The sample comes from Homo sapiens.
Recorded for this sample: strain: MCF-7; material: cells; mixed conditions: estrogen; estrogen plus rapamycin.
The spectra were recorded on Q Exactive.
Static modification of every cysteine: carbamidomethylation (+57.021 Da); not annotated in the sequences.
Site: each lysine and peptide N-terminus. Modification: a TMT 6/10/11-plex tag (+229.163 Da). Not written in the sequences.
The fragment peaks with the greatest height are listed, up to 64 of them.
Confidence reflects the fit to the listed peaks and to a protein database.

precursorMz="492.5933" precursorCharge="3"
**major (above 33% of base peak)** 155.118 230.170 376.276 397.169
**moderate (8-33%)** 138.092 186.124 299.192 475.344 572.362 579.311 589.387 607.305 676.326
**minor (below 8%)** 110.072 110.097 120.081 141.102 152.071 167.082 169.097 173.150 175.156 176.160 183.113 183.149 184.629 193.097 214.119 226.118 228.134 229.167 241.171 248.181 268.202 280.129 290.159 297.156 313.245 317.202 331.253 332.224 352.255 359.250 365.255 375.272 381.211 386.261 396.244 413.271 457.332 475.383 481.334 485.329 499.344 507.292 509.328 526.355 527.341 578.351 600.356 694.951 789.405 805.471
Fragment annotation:
- y1 +K, 376.276
- y2 +V, 475.344
- y3 +N, 589.387
- b1 +S[+79.9663], 397.169
- b3 +PI, 607.305
- y1-NH3, 359.250
- y2-H2O, 457.332
- y3-NH3, 572.362
- b2-H3PO4, 396.244
- b3-H3PO4, 509.328
- b4-H3PO4, 676.326
- b5-H3PO4, 789.405
- a3, 579.311
- int. NV-CO, 186.124
- int. NV, 214.119
- int. IN, 228.134
- cleaved tag, 230.170
Sequences that fit:
* S[+79.9663]PIS[+79.9663]INVK: firm, 99%
PTMs: phosphorylation on S1 and phosphorylation on S4
Formula: C54[13C]8H110N12[15N]2O22P2
Intensity explained: 58%
From protein: Cyclin-L1 (CCNL1, Q9UK58)
Taxon: Homo sapiens
Measured neutral mass: 1474.758 Da
Residues whose order the peaks leave open: P2-I3, S4-I5